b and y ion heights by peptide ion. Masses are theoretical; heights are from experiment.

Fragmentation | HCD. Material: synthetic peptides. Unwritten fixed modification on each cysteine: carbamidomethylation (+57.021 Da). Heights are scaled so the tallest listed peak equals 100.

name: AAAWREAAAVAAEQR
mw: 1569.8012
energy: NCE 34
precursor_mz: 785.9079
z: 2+
|| n || mz || Relative intensity [%] || Annotation ||
|| 1 || 143.081 || 16 || b2 ||
|| 2 || 175.119 || 52 || y1 ||
|| 3 || 214.119 || 10 || b3 ||
|| 4 || 303.178 || 100 || y2 ||
|| 5 || 400.198 || 6 || b4 ||
|| 6 || 414.212 || 7 || b8++ ||
|| 7 || 432.220 || 6 || y3 ||
|| 8 || 449.730 || 9 || b9++ ||
|| 9 || 499.264 || 8 || b10++ ||
|| 10 || 503.257 || 8 || y4 ||
|| 11 || 534.783 || 4 || b11++ ||
|| 12 || 556.299 || 14 || b5 ||
|| 13 || 570.301 || 1 || b12++ ||
|| 14 || 574.294 || 19 || y5 ||
|| 15 || 586.313 || 4 || y11++ ||
|| 16 || 673.363 || 12 || y6 ||
|| 17 || 679.352 || 6 || y12++ ||
|| 18 || 685.342 || 8 || b6 ||
|| 19 || 714.871 || 3 || y13++ ||
|| 20 || 744.400 || 21 || y7 ||
|| 21 || 750.389 || 2 || y14++ ||
|| 22 || 756.379 || 7 || b7 ||
|| 23 || 815.437 || 25 || y8 ||
|| 24 || 827.416 || 8 || b8 ||
|| 25 || 886.474 || 28 || y9 ||
|| 26 || 898.453 || 19 || b9 ||
|| 27 || 997.521 || 21 || b10 ||
|| 28 || 1015.517 || 32 || y10 ||
|| 29 || 1068.558 || 13 || b11 ||
|| 30 || 1139.596 || 11 || b12 ||
|| 31 || 1268.638 || 31 || b13 ||
|| 32 || 1396.697 || 7 || b14 ||
$$$$

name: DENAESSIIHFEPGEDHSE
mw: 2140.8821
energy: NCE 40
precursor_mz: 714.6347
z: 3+
|| n || mz || Relative intensity [%] || Annotation ||
|| 1 || 148.060 || 42 || y1 ||
|| 2 || 235.092 || 10 || y2 ||
|| 3 || 244.093 || 13 || y4++ ||
|| 4 || 245.077 || 100 || b2 ||
|| 5 || 359.120 || 25 || b3 ||
|| 6 || 372.151 || 35 || y3 ||
|| 7 || 430.157 || 11 || b4 ||
|| 8 || 487.178 || 16 || y4 ||
|| 9 || 592.236 || 17 || y10++ ||
|| 10 || 673.242 || 9 || y6 ||
|| 11 || 770.295 || 94 || y7 ||
|| 12 || 899.338 || 12 || y8 ||
|| 13 || 1046.406 || 21 || y9 ||
|| 14 || 1183.465 || 8 || y10 ||
$$$$

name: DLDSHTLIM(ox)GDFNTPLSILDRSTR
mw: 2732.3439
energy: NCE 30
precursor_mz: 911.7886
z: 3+
|| n || mz || Relative intensity [%] || Annotation ||
|| 1 || 175.119 || 15 || y1 ||
|| 2 || 229.118 || 14 || b2 ||
|| 3 || 260.154 || 56 || y4++ ||
|| 4 || 344.145 || 15 || b3 ||
|| 5 || 519.300 || 18 || y4 ||
|| 6 || 568.236 || 28 || b5 ||
|| 7 || 579.336 || 22 || y10++ ||
|| 8 || 629.859 || 5 || y11++ ||
|| 9 || 669.284 || 44 || b6 ||
|| 10 || 747.411 || 11 || y6 ||
|| 11 || 760.415 || 100 || y13++ ||
|| 12 || 782.368 || 31 || b7 ||
|| 13 || 817.928 || 6 || y14++ ||
|| 14 || 846.439 || 60 || y15++ ||
|| 15 || 895.452 || 23 || b8 ||
|| 16 || 919.957 || 43 || y16++ ||
|| 17 || 976.499 || 54 || y17++ ||
|| 18 || 1033.041 || 51 || y18++ ||
|| 19 || 1083.565 || 66 || y19++ ||
|| 20 || 1152.094 || 11 || y20++ ||
|| 21 || 1214.536 || 7 || b11 ||
$$$$

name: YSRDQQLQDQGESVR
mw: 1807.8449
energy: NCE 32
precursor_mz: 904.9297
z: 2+
|| n || mz || Relative intensity [%] || Annotation ||
|| 1 || 175.119 || 23 || y1 ||
|| 2 || 274.187 || 6 || y2 ||
|| 3 || 361.219 || 19 || y3 ||
|| 4 || 407.204 || 6 || b3 ||
|| 5 || 522.231 || 33 || b4 ||
|| 6 || 547.283 || 8 || y5 ||
|| 7 || 650.289 || 6 || b5 ||
|| 8 || 675.342 || 100 || y6 ||
|| 9 || 778.348 || 6 || b6 ||
|| 10 || 779.882 || 6 || y13++ ||
|| 11 || 790.369 || 12 || y7 ||
|| 12 || 823.398 || 2 || y14++ ||
|| 13 || 891.432 || 8 || b7 ||
|| 14 || 918.428 || 16 || y8 ||
|| 15 || 1019.490 || 10 || b8 ||
|| 16 || 1031.512 || 13 || y9 ||
|| 17 || 1134.517 || 90 || b9 ||
|| 18 || 1159.570 || 7 || y10 ||
|| 19 || 1262.576 || 3 || b10 ||
|| 20 || 1287.629 || 13 || y11 ||
|| 21 || 1402.656 || 8 || y12 ||
|| 22 || 1448.640 || 10 || b12 ||
$$$$

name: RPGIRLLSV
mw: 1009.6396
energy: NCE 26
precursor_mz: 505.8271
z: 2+
|| n || mz || Relative intensity [%] || Annotation ||
|| 1 || 118.086 || 8 || y1 ||
|| 2 || 205.118 || 28 || y2 ||
|| 3 || 254.161 || 8 || b2 ||
|| 4 || 290.688 || 13 || b5++ ||
|| 5 || 347.230 || 7 || b6++ ||
|| 6 || 403.772 || 9 || b7++ ||
|| 7 || 427.777 || 15 || y8++ ||
|| 8 || 447.288 || 26 || b8++ ||
|| 9 || 757.493 || 9 || y7 ||
|| 10 || 854.546 || 100 || y8 ||
$$$$

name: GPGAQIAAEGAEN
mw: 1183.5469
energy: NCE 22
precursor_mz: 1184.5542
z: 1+
|| n || mz || Relative intensity [%] || Annotation ||
|| 1 || 262.103 || 1 || y2 ||
|| 2 || 390.162 || 2 || y4 ||
|| 3 || 411.199 || 6 || b5 ||
|| 4 || 519.205 || 3 || y5 ||
|| 5 || 524.283 || 32 || b6 ||
|| 6 || 590.242 || 8 || y6 ||
|| 7 || 595.320 || 45 || b7 ||
|| 8 || 661.279 || 20 || y7 ||
|| 9 || 666.357 || 52 || b8 ||
|| 10 || 774.363 || 16 || y8 ||
|| 11 || 795.400 || 82 || b9 ||
|| 12 || 852.421 || 20 || b10 ||
|| 13 || 902.421 || 9 || y9 ||
|| 14 || 923.458 || 58 || b11 ||
|| 15 || 973.458 || 2 || y10 ||
|| 16 || 1030.480 || 6 || y11 ||
|| 17 || 1052.501 || 100 || b12 ||
|| 18 || 1127.533 || 2 || y12 ||
$$$$

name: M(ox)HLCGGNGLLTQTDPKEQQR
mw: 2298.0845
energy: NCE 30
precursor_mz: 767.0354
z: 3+
|| n || mz || Relative intensity [%] || Annotation ||
|| 1 || 175.119 || 10 || y1 ||
|| 2 || 285.102 || 64 || b2 ||
|| 3 || 393.217 || 100 || y6++ ||
|| 4 || 398.186 || 36 || b3 ||
|| 5 || 422.165 || 14 || b8++ ||
|| 6 || 431.236 || 15 || y3 ||
|| 7 || 501.254 || 9 || y8++ ||
|| 8 || 535.250 || 7 || b10++ ||
|| 9 || 558.216 || 8 || b4 ||
|| 10 || 560.279 || 19 || y4 ||
|| 11 || 565.283 || 6 || y9++ ||
|| 12 || 615.807 || 26 || y10++ ||
|| 13 || 672.349 || 18 || y11++ ||
|| 14 || 757.402 || 7 || y13++ ||
|| 15 || 785.426 || 97 || y6 ||
|| 16 || 843.324 || 19 || b8 ||
|| 17 || 871.445 || 22 || y16++ ||
|| 18 || 900.453 || 25 || y7 ||
|| 19 || 951.460 || 36 || y17++ ||
|| 20 || 956.408 || 39 || b9 ||
|| 21 || 1001.501 || 42 || y8 ||
|| 22 || 1008.002 || 45 || y18++ ||
|| 23 || 1069.492 || 16 || b10 ||
|| 24 || 1129.560 || 23 || y9 ||
|| 25 || 1230.607 || 29 || y10 ||
|| 26 || 1343.691 || 9 || y11 ||
|| 27 || 1514.673 || 10 || b14 ||
$$$$

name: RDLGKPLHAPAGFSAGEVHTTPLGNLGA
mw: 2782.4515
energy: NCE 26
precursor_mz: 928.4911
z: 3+
|| n || mz || Relative intensity [%] || Annotation ||
|| 1 || 147.076 || 3 || y2 ||
|| 2 || 260.160 || 6 || y3 ||
|| 3 || 272.135 || 5 || b2 ||
|| 4 || 459.269 || 22 || b8++ ||
|| 5 || 494.788 || 100 || b9++ ||
|| 6 || 543.314 || 4 || b10++ ||
|| 7 || 570.336 || 11 || b5 ||
|| 8 || 578.833 || 10 || b11++ ||
|| 9 || 607.344 || 8 || b12++ ||
|| 10 || 641.362 || 37 || y7 ||
|| 11 || 667.389 || 3 || b6 ||
|| 12 || 680.878 || 14 || b13++ ||
|| 13 || 724.394 || 8 || b14++ ||
|| 14 || 742.409 || 7 || y8 ||
|| 15 || 759.912 || 9 || b15++ ||
|| 16 || 780.473 || 7 || b7 ||
|| 17 || 852.944 || 13 || b17++ ||
|| 18 || 898.452 || 8 || y19++ ||
|| 19 || 902.479 || 15 || b18++ ||
|| 20 || 917.532 || 17 || b8 ||
|| 21 || 933.971 || 5 || y20++ ||
|| 22 || 971.008 || 12 || b19++ ||
|| 23 || 980.516 || 7 || y10 ||
|| 24 || 988.569 || 25 || b9 ||
|| 25 || 1002.500 || 3 || y21++ ||
|| 26 || 1021.532 || 10 || b20++ ||
|| 27 || 1072.056 || 30 || b21++ ||
|| 28 || 1107.569 || 2 || y23++ ||
|| 29 || 1177.124 || 6 || b23++ ||
|| 30 || 1205.635 || 4 || b24++ ||
|| 31 || 1262.656 || 12 || b25++ ||
|| 32 || 1265.648 || 6 || y13 ||
|| 33 || 1336.686 || 4 || y14 ||
|| 34 || 1423.718 || 4 || y15 ||
|| 35 || 1627.807 || 3 || y17 ||
|| 36 || 1795.897 || 15 || y19 ||
|| 37 || 1866.934 || 3 || y20 ||
$$$$

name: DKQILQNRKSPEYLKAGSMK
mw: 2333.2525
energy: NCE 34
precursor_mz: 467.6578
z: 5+
|| n || mz || Relative intensity [%] || Annotation ||
|| 1 || 147.113 || 100 || y1 ||
|| 2 || 244.129 || 27 || b2 ||
|| 3 || 278.153 || 4 || y2 ||
|| 4 || 365.185 || 6 || y3 ||
|| 5 || 372.188 || 20 || b3 ||
|| 6 || 375.199 || 7 || y10+++ ||
|| 7 || 422.207 || 16 || y4 ||
|| 8 || 449.247 || 17 || y8++ ||
|| 9 || 485.272 || 20 || b4 ||
|| 10 || 493.244 || 36 || y5 ||
|| 11 || 534.286 || 7 || b13+++ ||
|| 12 || 536.956 || 10 || y14+++ ||
|| 13 || 562.294 || 14 || y10++ ||
|| 14 || 579.642 || 23 || y15+++ ||
|| 15 || 617.337 || 14 || y16+++ ||
|| 16 || 621.339 || 23 || y6 ||
|| 17 || 657.365 || 10 || b17+++ ||
|| 18 || 734.423 || 13 || y7 ||
$$$$

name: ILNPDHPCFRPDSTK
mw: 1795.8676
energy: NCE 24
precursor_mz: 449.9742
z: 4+
|| n || mz || Relative intensity [%] || Annotation ||
|| 1 || 147.113 || 9 || y1 ||
|| 2 || 227.175 || 74 || b2 ||
|| 3 || 335.193 || 6 || y3 ||
|| 4 || 341.218 || 13 || b3 ||
|| 5 || 369.847 || 12 || y9+++ ||
|| 6 || 415.533 || 5 || y10+++ ||
|| 7 || 450.219 || 8 || y4 ||
|| 8 || 453.875 || 3 || y11+++ ||
|| 9 || 474.224 || 72 || b8++ ||
|| 10 || 486.226 || 64 || y12+++ ||
|| 11 || 524.240 || 100 || y13+++ ||
|| 12 || 550.928 || 9 || b14+++ ||
|| 13 || 554.266 || 18 || y9++ ||
|| 14 || 561.935 || 36 || y14+++ ||
|| 15 || 622.796 || 33 || y10++ ||
|| 16 || 680.309 || 11 || y11++ ||
|| 17 || 728.836 || 86 || y12++ ||
|| 18 || 785.857 || 4 || y13++ ||
|| 19 || 1107.525 || 4 || y9 ||
$$$$